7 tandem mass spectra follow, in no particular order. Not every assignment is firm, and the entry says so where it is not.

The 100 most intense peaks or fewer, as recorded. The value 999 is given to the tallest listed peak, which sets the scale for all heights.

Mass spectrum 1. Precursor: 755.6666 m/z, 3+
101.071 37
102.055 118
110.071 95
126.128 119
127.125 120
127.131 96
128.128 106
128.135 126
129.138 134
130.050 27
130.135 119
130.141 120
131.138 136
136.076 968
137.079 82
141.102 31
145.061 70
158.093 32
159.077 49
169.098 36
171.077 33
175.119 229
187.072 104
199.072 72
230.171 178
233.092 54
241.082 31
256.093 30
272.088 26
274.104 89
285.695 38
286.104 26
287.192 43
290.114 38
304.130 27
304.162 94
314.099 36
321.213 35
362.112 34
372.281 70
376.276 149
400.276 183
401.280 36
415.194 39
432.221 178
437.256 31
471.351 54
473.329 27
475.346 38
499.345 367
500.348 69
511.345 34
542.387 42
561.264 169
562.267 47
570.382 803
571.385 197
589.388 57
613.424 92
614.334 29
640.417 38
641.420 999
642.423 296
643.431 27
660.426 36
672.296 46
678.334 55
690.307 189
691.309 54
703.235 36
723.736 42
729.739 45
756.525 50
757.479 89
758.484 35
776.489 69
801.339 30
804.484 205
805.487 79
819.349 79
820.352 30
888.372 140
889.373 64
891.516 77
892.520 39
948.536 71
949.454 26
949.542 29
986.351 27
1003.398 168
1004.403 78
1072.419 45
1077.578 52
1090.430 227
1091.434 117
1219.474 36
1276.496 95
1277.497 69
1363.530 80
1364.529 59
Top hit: [TMT6plex]-GLVAAYSGESDS[Phospho]EEEQER [99%]
Formula: C87[13C]4H143N23[15N]O41P; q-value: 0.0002; From protein: RNA-binding protein 10 (Rbm10, P70501); Precursor neutral mass: 2263.978 Da
Annotated peaks:
b5: 641.42
imm Y: 136.08
b4: 570.38
b3: 499.35
b5 isotope: 642.42
y1: 175.12
y9-H3PO4: 1090.43
b6: 804.48
b4 isotope: 571.39
y5: 690.31
b2: 400.28
y3: 432.22
intact tag: 230.17
y4: 561.26
y8-H3PO4: 1003.40
y7-H3PO4: 888.37
tag reporter: 131.14
tag reporter: 129.14
tag reporter: 128.14
tag reporter: 127.13
tag reporter: 130.14
tag reporter: 126.13
tag reporter: 130.14
imm E: 102.06
y9-H3PO4 isotope: 1091.43
tag reporter: 128.13
int GE: 187.07
tag reporter: 127.13
y11-H3PO4: 1276.50
y2: 304.16
a5: 613.42
int SGE: 274.10
imm Y isotope: 137.08
y12-H3PO4: 1363.53
b6 isotope: 805.49
y6: 819.35
y8-H3PO4 isotope: 1004.40
b7: 891.52
b8: 948.54
a2: 372.28
int SG: 145.06
a6: 776.49
y11-H3PO4 isotope: 1277.50
b3 isotope: 500.35
y7-H3PO4 isotope: 889.37
y12-H3PO4 isotope: 1364.53
y5 isotope: 691.31
a3: 471.35
b9: 1077.58
int GE-CO: 159.08
y4 isotope: 562.27
y5-H2O: 672.30
b1: 287.19
a4: 542.39
b7 isotope: 892.52
y3-NH3: 415.19
imm Q: 101.07
b2 isotope: 401.28
y10-H3PO4: 1219.47
y1-NH3: 158.09
y6 isotope: 820.35
int SGE-H2O: 256.09
y6-H2O: 801.34
b8 isotope: 949.54
b5 2nd isotope: 643.43
y7: 986.35

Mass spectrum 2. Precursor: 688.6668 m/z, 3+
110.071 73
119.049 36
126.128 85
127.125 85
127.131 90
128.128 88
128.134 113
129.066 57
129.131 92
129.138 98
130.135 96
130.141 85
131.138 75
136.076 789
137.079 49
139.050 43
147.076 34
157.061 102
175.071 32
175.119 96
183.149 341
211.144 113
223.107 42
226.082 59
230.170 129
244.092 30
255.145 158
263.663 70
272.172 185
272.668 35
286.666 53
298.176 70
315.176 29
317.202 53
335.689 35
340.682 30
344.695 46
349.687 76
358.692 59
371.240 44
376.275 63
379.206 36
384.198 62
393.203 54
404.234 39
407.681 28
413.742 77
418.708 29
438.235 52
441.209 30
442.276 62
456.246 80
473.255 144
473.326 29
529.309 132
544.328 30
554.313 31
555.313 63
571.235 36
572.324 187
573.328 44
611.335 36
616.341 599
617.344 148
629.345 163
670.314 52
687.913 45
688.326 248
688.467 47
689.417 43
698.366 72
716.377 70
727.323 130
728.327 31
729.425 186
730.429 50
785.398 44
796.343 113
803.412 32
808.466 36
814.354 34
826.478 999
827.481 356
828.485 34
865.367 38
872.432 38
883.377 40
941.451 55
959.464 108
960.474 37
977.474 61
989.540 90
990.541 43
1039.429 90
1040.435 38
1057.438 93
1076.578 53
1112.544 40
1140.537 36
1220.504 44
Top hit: [TMT6plex]-SSS[Phospho]VGSSSSYPISSAVPR [95%]
Formula: C81[13C]4H140N22[15N]O34P; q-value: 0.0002; From protein: Plectin (Plec, P30427); Precursor neutral mass: 2062.979 Da
Annotated peaks:
y8: 826.48
imm Y: 136.08
y6: 616.34
y8 isotope: 827.48
int PI-CO: 183.15
b4-H3PO4: 572.32
y7: 729.43
y2: 272.17
b5-H3PO4: 629.35
y2-NH3: 255.15
y6 isotope: 617.34
b3-H3PO4: 473.26
y5: 529.31
b5: 727.32
intact tag: 230.17
int PI: 211.14
b6-H2O: 796.34
tag reporter: 128.13
int SS-H2O: 157.06
tag reporter: 129.14
y1: 175.12
tag reporter: 130.14
b9-H2O: 1057.44
tag reporter: 129.13
tag reporter: 127.13
y9: 989.54
tag reporter: 128.13
tag reporter: 127.13
tag reporter: 130.14
tag reporter: 126.13
int PISSA: 456.25
y8++: 413.74
tag reporter: 131.14
b6-H3PO4: 716.38
int PIS: 298.18
int PISSAV: 555.31
y4: 442.28
b9-H3PO4: 977.47
b1: 317.20
y10: 1076.58
y7 isotope: 730.43
imm Y isotope: 137.08
b4-H3PO4 isotope: 573.33
b10-H2O: 1220.50
y3: 371.24
y9 isotope: 990.54
b7-H2O: 883.38
b2: 404.23
y8-H2O: 808.47
b3: 571.24
b10-H3PO4: 1140.54
y8 2nd isotope: 828.49
b6: 814.35
int SS-CO: 147.08
int SS: 175.07
b7-H3PO4: 803.41
b5 isotope: 728.33

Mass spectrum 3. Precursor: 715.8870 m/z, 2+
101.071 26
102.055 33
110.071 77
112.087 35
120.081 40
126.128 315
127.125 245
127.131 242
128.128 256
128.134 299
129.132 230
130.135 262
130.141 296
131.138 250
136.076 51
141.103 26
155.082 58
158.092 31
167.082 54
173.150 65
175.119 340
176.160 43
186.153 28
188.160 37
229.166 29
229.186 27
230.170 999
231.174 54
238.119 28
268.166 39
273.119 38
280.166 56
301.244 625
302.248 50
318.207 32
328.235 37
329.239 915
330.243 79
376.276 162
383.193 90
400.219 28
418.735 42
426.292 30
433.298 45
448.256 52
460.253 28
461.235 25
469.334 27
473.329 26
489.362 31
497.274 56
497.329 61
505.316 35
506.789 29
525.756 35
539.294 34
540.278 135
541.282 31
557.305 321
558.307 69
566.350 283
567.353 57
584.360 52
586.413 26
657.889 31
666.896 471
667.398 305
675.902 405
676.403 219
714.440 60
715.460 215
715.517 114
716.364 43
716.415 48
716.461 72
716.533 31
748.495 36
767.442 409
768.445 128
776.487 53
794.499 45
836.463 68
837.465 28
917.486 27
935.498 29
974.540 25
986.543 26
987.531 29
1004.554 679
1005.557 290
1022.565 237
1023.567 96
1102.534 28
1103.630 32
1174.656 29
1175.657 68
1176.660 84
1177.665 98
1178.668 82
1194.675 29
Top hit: [TMT6plex]-VPAS[Phospho]PLPGLDR [99%]
Formula: C58[13C]4H105N15[15N]O20P; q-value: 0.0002; From protein: Serine/threonine-protein kinase MARK2 (Mark2, O08679); Precursor neutral mass: 1429.759 Da
Annotated peaks:
intact tag: 230.17
b1: 329.24
y10-H3PO4: 1004.55
a1: 301.24
precursor-H3PO4++: 666.90
y7: 767.44
y1: 175.12
y5: 557.31
tag reporter: 126.13
precursor-H3PO4++ isotope: 667.40
tag reporter: 128.13
tag reporter: 130.14
y10-H3PO4 isotope: 1005.56
b4-H3PO4: 566.35
tag reporter: 130.14
tag reporter: 128.13
tag reporter: 131.14
tag reporter: 127.13
tag reporter: 127.13
tag reporter: 129.13
y5-NH3: 540.28
y7 isotope: 768.45
int PGLD: 383.19
b1 isotope: 330.24
y5 isotope: 558.31
y8-H3PO4: 836.46
b3: 497.33
int PG: 155.08
b4-H3PO4 isotope: 567.35
intact tag isotope: 231.17
b6-H3PO4: 776.49
a1 isotope: 302.25
y8-H3PO4++: 418.74
int LPG: 268.17
y2-NH3: 273.12
imm R-NH3: 112.09
y5-H2O: 539.29
y1-NH3: 158.09
y5-NH3 isotope: 541.28
b2: 426.29
y8-H3PO4 isotope: 837.47
y10: 1102.53
y4: 460.25
a3: 469.33

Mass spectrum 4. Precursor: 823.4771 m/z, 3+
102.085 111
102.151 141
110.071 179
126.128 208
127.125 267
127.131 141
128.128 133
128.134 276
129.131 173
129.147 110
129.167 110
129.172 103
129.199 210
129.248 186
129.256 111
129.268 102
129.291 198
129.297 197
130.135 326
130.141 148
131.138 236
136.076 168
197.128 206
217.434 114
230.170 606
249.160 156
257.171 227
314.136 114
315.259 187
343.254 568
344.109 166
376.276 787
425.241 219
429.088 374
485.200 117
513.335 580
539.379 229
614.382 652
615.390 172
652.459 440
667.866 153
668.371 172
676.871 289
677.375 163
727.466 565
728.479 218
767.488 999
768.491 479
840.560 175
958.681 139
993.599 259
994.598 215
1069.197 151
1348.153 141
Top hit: [TMT6plex]-LPVIDPESGNTLYILTHK[TMT6plex] [99%]
Formula: C108[13C]8H188N24[15N]2O32; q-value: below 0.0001; From protein: 5'-AMP-activated protein kinase subunit gamma-1 (Prkag1, P80385); Precursor neutral mass: 2467.409 Da
Annotated peaks:
b5: 767.49
y1: 376.28
y3: 614.38
intact tag: 230.17
y2: 513.34
b1: 343.25
y4: 727.47
b5 isotope: 768.49
b4: 652.46
tag reporter: 130.14
tag reporter: 128.13
tag reporter: 127.13
tag reporter: 131.14
b3: 539.38
y2++: 257.17
int PVID: 425.24
tag reporter: 126.13
int PV: 197.13
a1: 315.26
imm H: 110.07
tag reporter: 129.13
y3 isotope: 615.39
imm Y: 136.08
tag reporter: 130.14
tag reporter: 127.13
tag reporter: 128.13
int PESGN: 485.20
int PES: 314.14

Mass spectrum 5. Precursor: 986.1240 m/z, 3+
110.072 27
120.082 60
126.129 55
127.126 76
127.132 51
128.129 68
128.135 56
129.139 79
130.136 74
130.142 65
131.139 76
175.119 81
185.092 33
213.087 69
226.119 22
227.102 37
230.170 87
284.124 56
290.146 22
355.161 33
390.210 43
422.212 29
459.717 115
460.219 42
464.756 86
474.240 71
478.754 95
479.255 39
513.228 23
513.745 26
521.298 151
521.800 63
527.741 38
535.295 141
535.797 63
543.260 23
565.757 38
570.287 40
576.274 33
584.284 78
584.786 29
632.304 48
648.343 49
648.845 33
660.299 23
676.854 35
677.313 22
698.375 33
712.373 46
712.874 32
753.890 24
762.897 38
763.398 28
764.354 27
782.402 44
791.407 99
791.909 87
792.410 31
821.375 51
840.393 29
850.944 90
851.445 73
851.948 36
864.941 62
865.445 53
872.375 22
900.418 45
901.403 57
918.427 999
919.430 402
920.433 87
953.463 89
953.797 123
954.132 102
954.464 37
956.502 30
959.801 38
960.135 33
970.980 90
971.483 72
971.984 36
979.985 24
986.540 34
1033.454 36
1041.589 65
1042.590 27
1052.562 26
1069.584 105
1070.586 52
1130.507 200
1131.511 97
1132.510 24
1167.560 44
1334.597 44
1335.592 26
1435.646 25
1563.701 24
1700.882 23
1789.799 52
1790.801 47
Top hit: [TMT6plex]-EDS[Phospho]RGSLIPEGATGFPDPGSTGENTR [85%] / [TMT6plex]-EDSRGS[Phospho]LIPEGATGFPDPGSTGENTR [10%]
Formula: C117[13C]4H192N34[15N]O49P; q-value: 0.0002; From protein: Dedicator of cytokinesis 11 (Dock11, A0A0G2JV16); Precursor neutral mass: 2955.350 Da
Annotated peaks, assuming the first:
y9: 918.43
y9 isotope: 919.43
y11: 1130.51
b8-H3PO4++: 535.30
precursor-H3PO4+++ isotope: 953.80
y9++: 459.72
b8-H3PO4: 1069.58
precursor-H3PO4+++ 2nd isotope: 954.13
b14-H3PO4++: 791.41
y11 isotope: 1131.51
b7-H3PO4++: 478.75
b17-H3PO4++: 970.98
precursor-H3PO4+++: 953.46
b14-H3PO4++ isotope: 791.91
y9 2nd isotope: 920.43
intact tag: 230.17
y1: 175.12
tag reporter: 129.14
b8++: 584.28
tag reporter: 131.14
tag reporter: 127.13
tag reporter: 130.14
b17-H3PO4++ isotope: 971.48
b2: 474.24
int PD: 213.09
tag reporter: 128.13
tag reporter: 130.14
b8-H3PO4++ isotope: 535.80
b15-H3PO4++: 864.94
imm F: 120.08
y9-NH3: 901.40
tag reporter: 128.14
int PEG: 284.12
tag reporter: 126.13
b15-H3PO4++ isotope: 865.45
y18: 1789.80
b8-H3PO4 isotope: 1070.59
y8: 821.38
tag reporter: 127.13
b10-H3PO4++: 648.34
y18 isotope: 1790.80
b12-H3PO4++: 712.37
y9-H2O: 900.42
b8: 1167.56
y13: 1334.60
y3: 390.21
y9++ isotope: 460.22
b7-H3PO4++ isotope: 479.26
b7++: 527.74
y11++: 565.76
b13-H3PO4++: 762.90
precursor-H3PO4+++ 3rd isotope: 954.46
int PE: 227.10
b17-H3PO4++ 2nd isotope: 971.98
y10: 1033.45
b11-H3PO4++: 676.85
int PEGA: 355.16
int PD-CO: 185.09
y5: 576.27
b10-H3PO4++ isotope: 648.85
b12-H3PO4++ isotope: 712.87
b14-H3PO4++ 2nd isotope: 792.41
b7-H3PO4: 956.50
b6-H3PO4++: 422.21
b14++: 840.39
b8++ isotope: 584.79
b13-H3PO4++ isotope: 763.40
y7: 764.35
y13 isotope: 1335.59
y14: 1435.65
y11 2nd isotope: 1132.51
y16: 1563.70
y6-NH3: 660.30
b3-H3PO4: 543.26
int PEGATG: 513.23

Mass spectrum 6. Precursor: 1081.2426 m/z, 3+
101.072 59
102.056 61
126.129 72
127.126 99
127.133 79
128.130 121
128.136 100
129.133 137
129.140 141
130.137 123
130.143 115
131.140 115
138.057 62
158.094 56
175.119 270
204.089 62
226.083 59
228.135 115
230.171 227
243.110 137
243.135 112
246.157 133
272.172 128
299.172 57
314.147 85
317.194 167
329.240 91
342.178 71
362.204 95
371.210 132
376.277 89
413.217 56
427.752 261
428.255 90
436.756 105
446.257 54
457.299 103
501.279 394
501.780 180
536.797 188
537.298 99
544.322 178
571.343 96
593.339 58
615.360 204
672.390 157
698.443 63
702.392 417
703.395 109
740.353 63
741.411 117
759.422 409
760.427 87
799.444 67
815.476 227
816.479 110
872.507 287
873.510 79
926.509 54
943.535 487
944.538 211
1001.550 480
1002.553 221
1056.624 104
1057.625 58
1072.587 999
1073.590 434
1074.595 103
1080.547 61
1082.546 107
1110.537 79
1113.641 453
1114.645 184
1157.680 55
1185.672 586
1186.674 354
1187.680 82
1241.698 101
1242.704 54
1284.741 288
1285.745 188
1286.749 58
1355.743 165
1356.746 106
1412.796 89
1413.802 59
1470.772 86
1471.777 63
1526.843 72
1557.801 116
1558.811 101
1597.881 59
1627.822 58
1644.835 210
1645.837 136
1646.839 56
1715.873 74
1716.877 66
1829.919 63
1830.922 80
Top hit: [TMT6plex]-VQNTSLEAIVQNASSDNQGIQLSAVQAAR [99%]
Formula: C132[13C]4H230N41[15N]O49; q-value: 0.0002; From protein: Karyopherin subunit alpha 4 (Kpna4, F7FQB8); Precursor neutral mass: 3240.706 Da
Annotated peaks:
b8: 1072.59
b9: 1185.67
y9: 943.54
b7: 1001.55
y11: 1113.64
b8 isotope: 1073.59
y7: 702.39
b5: 759.42
b9 isotope: 1186.67
b10: 1284.74
b6: 872.51
y1: 175.12
intact tag: 230.17
y8: 815.48
b7 isotope: 1002.55
y9 isotope: 944.54
y16: 1644.84
y6: 615.36
b10 isotope: 1285.75
y11 isotope: 1114.65
y5: 544.32
y3: 317.19
y13: 1355.74
b4: 672.39
tag reporter: 129.14
tag reporter: 129.13
int QN: 243.11
y16 isotope: 1645.84
y2: 246.16
tag reporter: 130.14
tag reporter: 128.13
b5-H2O: 741.41
y15: 1557.80
tag reporter: 130.14
tag reporter: 131.14
int VQ: 228.14
int LE: 243.14
y8 isotope: 816.48
y7 isotope: 703.40
y13 isotope: 1356.75
y10: 1056.62
b2: 457.30
b8 2nd isotope: 1074.60
y12: 1241.70
y15 isotope: 1558.81
tag reporter: 128.14
tag reporter: 127.13
b3: 571.34
b1: 329.24
b11: 1412.80
b5 isotope: 760.43
y14: 1470.77
int QNA: 314.15
b9 2nd isotope: 1187.68
y18 isotope: 1830.92
b6 isotope: 873.51
tag reporter: 127.13
y17: 1715.87
tag reporter: 126.13
b12: 1526.84
int VQN: 342.18
y17 isotope: 1716.88
y18: 1829.92
y14 isotope: 1471.78
imm E: 102.06
b13: 1597.88
b11 isotope: 1413.80
imm Q: 101.07
y10 isotope: 1057.63
b10 2nd isotope: 1286.75
y16-NH3: 1627.82
int QGI: 299.17
y1-NH3: 158.09
y16 2nd isotope: 1646.84
int VQNA: 413.22
a9: 1157.68
y9-NH3: 926.51
y12 isotope: 1242.70

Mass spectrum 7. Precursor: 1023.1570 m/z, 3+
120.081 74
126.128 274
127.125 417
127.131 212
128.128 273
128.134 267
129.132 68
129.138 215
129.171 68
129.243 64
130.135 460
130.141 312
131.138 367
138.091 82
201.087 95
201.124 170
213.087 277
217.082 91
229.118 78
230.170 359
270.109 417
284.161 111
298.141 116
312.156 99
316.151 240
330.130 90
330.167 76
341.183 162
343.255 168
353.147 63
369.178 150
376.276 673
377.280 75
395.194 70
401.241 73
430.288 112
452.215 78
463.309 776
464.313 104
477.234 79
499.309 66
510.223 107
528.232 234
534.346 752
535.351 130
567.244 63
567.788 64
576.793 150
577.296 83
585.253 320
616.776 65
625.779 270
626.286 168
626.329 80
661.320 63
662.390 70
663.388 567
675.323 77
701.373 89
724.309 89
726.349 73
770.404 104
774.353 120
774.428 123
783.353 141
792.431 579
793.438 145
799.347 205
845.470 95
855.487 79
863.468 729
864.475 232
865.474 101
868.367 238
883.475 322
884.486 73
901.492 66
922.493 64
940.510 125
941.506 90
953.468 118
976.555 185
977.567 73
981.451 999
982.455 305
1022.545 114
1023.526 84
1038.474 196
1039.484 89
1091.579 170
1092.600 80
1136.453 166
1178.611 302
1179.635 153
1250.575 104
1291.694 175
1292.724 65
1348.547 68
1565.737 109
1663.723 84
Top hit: [TMT6plex]-LSS[Phospho]SDS[Phospho]IGPDVTDILSDIAEEASK[TMT6plex] [60%] / [TMT6plex]-LSSS[Phospho]DS[Phospho]IGPDVTDILSDIAEEASK[TMT6plex] [35%]
From protein: Mediator of RNA polymerase II transcription subunit 1 (Med1, D3ZRN2); Precursor neutral mass: 3066.449 Da
Annotated peaks, assuming the first:
b7-H3PO4: 981.45
y2: 463.31
y3: 534.35
y6: 863.47
y1: 376.28
y5: 792.43
y4: 663.39
tag reporter: 130.14
tag reporter: 127.13
int GPD: 270.11
tag reporter: 131.14
intact tag: 230.17
tag reporter: 130.14
b7-H3PO4 isotope: 982.46
y9: 1178.61
int PD: 213.09
tag reporter: 126.13
tag reporter: 128.13
tag reporter: 128.13
int DVT: 316.15
b6-H3PO4: 868.37
int PDVTD: 528.23
y6 isotope: 864.48
tag reporter: 129.14
tag reporter: 127.13
b5: 799.35
b8-H3PO4: 1038.47
y7: 976.56
y10: 1291.69
y8: 1091.58
int VT: 201.12
b1: 343.26
b8: 1136.45
int GPDV: 369.18
y5 isotope: 793.44
y3 isotope: 535.35
y5-H2O: 774.43
int DVT-H2O: 298.14
b2: 430.29
y2 isotope: 464.31
y6 2nd isotope: 865.47
int PDV: 312.16
int AE: 201.09
int TD: 217.08
int AEE: 330.13
b5-H3PO4: 701.37
b8-H3PO4 isotope: 1039.48
int DI: 229.12
int TDI: 330.17
y1 isotope: 377.28
y7 isotope: 977.57
tag reporter: 129.13
b3-H3PO4: 499.31

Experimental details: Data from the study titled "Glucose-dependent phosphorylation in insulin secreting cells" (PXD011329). Species: Rattus norvegicus. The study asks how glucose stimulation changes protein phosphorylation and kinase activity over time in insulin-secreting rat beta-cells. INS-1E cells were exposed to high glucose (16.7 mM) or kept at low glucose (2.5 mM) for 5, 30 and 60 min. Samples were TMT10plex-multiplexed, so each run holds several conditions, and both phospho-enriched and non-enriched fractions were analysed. Peptides were generated by digestion with trypsin. Instrument for these spectra: LTQ Orbitrap Elite.